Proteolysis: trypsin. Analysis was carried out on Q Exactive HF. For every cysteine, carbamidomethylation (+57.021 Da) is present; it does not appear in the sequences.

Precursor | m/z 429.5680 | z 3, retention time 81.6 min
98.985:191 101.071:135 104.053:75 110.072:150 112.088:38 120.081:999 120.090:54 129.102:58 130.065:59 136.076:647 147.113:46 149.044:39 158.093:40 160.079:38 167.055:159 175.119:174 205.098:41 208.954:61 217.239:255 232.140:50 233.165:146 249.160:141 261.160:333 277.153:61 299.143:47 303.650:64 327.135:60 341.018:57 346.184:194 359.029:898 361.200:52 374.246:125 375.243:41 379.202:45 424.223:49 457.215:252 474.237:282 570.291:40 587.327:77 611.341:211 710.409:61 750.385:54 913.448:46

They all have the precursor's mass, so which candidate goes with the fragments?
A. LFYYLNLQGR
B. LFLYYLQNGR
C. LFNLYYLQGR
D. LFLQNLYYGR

LFLYYLQNGR, choice B.

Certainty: 99%
Identified fragments: {"120.081": "immonium F", "136.076": "immonium Y", "261.160": "b2", "474.237": "y4", "457.215": "y4-17", "346.184": "y3", "175.119": "y1", "233.165": "a2", "249.160": "int LY-28", "101.071": "immonium Q", "374.246": "b3", "587.327": "y5", "277.153": "int LY", "327.135": "int YY", "750.385": "y6", "232.140": "y2", "424.223": "int FLY", "913.448": "y7", "158.093": "y1-17", "570.291": "y5-17", "112.088": "immonium R-17"}